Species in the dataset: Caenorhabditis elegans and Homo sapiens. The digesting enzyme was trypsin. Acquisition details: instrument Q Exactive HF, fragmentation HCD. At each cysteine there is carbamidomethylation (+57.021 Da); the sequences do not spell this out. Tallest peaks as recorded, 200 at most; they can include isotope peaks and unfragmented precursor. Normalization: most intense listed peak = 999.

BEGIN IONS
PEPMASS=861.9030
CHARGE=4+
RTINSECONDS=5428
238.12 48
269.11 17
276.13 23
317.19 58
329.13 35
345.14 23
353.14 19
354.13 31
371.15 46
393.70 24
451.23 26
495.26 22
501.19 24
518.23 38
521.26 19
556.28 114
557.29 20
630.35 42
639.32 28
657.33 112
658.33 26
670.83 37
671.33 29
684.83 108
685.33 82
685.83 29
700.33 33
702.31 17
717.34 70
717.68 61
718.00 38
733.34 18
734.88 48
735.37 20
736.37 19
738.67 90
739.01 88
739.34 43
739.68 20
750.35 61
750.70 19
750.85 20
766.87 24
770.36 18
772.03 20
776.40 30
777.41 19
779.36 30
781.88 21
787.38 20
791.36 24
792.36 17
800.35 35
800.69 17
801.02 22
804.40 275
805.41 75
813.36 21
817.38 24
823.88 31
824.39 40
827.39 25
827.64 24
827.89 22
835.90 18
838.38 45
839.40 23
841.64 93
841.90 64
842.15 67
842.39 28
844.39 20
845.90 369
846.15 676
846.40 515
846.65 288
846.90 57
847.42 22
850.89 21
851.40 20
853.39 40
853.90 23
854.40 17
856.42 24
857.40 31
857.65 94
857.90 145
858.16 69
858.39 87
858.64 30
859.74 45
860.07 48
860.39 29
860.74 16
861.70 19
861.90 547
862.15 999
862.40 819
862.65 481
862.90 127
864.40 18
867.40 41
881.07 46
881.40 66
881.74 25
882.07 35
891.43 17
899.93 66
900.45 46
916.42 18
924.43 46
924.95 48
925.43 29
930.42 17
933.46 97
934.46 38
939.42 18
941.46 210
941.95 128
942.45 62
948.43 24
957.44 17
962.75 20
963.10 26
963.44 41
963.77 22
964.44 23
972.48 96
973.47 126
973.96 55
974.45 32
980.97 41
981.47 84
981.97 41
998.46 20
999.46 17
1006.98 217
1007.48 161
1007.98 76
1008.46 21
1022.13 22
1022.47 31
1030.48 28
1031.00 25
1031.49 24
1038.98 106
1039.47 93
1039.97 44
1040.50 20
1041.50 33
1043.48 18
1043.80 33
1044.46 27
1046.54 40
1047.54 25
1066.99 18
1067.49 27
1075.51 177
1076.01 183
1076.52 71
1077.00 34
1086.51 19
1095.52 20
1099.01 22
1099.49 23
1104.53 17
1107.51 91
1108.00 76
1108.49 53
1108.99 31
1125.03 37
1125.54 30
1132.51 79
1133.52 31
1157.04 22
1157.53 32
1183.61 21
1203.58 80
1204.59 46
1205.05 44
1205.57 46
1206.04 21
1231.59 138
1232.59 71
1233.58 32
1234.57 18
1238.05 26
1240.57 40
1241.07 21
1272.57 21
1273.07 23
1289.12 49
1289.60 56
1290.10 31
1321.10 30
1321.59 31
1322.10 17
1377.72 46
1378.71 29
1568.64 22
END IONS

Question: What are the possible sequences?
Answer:
1. RANVDTFPACVHMM(ox)SNEREHLSSEALEAAR (95%)

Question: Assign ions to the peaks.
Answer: 317.19 is y3, 329.13 is internal-PAC, 393.70 is b7-H2O^2+, 451.23 is b8^2+, 556.28 is b5, 557.29 is b5 isotope, 630.35 is y6, 639.32 is b6-H2O, 657.33 is b6, 658.33 is b6 isotope, 684.83 is b12^2+, 685.33 is b12^2+ isotope, 685.83 is b12^2+ 2nd isotope, 734.88 is y13^2+, 738.67 is y19^3+, 739.01 is y19^3+ isotope, 739.34 is y19^3+ 2nd isotope, 739.68 is y19^3+ 3rd isotope, 750.35 is b13^2+, 750.85 is b13^2+ isotope, 776.40 is a7, 777.41 is a7 isotope, 787.38 is b7-NH3, 800.35 is b20^3+, 800.69 is b20^3+ isotope, 801.02 is b20^3+ 2nd isotope, 804.40 is b7, 805.41 is b7 isotope, 823.88 is b14^2+, 845.90 is precursor-CH4SO^4+, 846.15 is precursor-CH4SO^4+ isotope, 846.40 is precursor-CH4SO^4+ 2nd isotope, 846.65 is precursor-CH4SO^4+ 3rd isotope, 847.42 is y15-H2O^2+, 856.42 is y15^2+, 857.40 is precursor-H2O^4+, 857.65 is precursor-NH3^4+, 857.90 is precursor-NH3^4+ isotope, 858.16 is precursor-NH3^4+ 2nd isotope, 861.90 is precursor^4+, 862.15 is precursor^4+ isotope, 862.40 is precursor^4+ 2nd isotope, 862.65 is precursor^4+ 3rd isotope, 881.07 is y23^3+, 891.43 is y16-NH3^2+, 899.93 is y16^2+, 933.46 is y9, 934.46 is y9 isotope, 941.46 is y17-CH4SO^2+, 962.75 is b25^3+, 972.48 is b9, 973.47 is y17^2+, 1006.98 is y18-CH4SO^2+, 1007.48 is y18-CH4SO^2+ isotope, 1007.98 is y18-CH4SO^2+ 2nd isotope, 1030.48 is y18-NH3^2+, 1038.98 is y18^2+, 1039.47 is y18^2+ isotope, 1039.97 is y18^2+ 2nd isotope, 1043.48 is b27^3+, 1046.54 is y10, 1047.54 is y10 isotope, 1066.99 is b18^2+, 1067.49 is b18^2+ isotope, 1075.51 is y19-CH4SO^2+, 1076.01 is y19-CH4SO^2+ isotope, 1076.52 is y19-CH4SO^2+ 2nd isotope, 1099.01 is y19-NH3^2+, 1104.53 is a10, 1107.51 is y19^2+, 1132.51 is b10, 1133.52 is b10 isotope, 1157.04 is y20^2+, 1157.53 is y20^2+ isotope, 1183.61 is y11, 1231.59 is b11, 1232.59 is b11 isotope, 1233.58 is b11 2nd isotope, 1240.57 is y22-CH4SO^2+, 1241.07 is y22-CH4SO^2+ isotope, 1272.57 is y22^2+, 1273.07 is y22^2+ isotope, 1321.10 is y23^2+, 1321.59 is y23^2+ isotope, 1322.10 is y23^2+ 2nd isotope

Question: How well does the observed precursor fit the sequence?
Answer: The m/z should be 861.9015 in theory, so the error is +1.7 ppm.

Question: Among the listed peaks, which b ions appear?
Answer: b5, b6, b7, b8, b9, b10, b11, b12, b13, b14, b18, b20, b25 and b27.

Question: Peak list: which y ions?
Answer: y3, y6, y9, y10, y11, y13, y15, y16, y17, y18, y19, y20, y22 and y23.